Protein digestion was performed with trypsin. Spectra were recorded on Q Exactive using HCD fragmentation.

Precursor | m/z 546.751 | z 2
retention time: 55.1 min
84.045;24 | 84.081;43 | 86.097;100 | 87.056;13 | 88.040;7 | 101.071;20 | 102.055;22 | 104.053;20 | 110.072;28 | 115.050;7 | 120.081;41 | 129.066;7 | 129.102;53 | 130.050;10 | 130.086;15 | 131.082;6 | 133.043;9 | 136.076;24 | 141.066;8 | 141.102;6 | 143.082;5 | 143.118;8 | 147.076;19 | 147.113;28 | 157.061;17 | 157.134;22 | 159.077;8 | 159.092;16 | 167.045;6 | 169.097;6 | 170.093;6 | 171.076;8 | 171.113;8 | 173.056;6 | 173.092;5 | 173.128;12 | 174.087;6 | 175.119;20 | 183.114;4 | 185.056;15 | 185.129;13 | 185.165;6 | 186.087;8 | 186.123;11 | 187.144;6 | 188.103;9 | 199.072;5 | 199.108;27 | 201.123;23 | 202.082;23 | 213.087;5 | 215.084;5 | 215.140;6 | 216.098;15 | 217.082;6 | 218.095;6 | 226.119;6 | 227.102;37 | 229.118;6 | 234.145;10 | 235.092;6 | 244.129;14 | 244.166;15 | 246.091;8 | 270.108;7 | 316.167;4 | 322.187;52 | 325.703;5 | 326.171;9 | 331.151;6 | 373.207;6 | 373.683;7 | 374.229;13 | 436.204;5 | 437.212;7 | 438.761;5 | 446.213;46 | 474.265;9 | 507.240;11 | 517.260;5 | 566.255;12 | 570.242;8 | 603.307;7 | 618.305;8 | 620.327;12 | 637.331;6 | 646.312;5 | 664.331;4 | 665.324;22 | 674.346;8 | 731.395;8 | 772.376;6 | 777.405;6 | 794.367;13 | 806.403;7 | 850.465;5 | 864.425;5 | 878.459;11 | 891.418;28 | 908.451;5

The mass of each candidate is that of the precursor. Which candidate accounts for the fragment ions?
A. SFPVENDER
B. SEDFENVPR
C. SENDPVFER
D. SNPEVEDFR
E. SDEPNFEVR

Answer: D, SNPEVEDFR. The matched b and y ions number 1 for A, 2 for B, 2 for C, 9 for D and 2 for E.

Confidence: 99%
Explained peaks:
* 84.045 = E-18 immonium
* 87.056 = N immonium
* 88.040 = D immonium
* 102.055 = E immonium
* 120.081 = F immonium
* 174.087 = a2
* 175.119 = y1
* 185.056 = b2-17
* 202.082 = b2
* 322.187 = y2
* 326.171 = PEV internal
* 437.212 = y3
* 446.213 = y7^2
* 566.255 = y4
* 570.242 = PEVED internal
* 665.324 = y5
* 794.367 = y6
* 891.418 = y7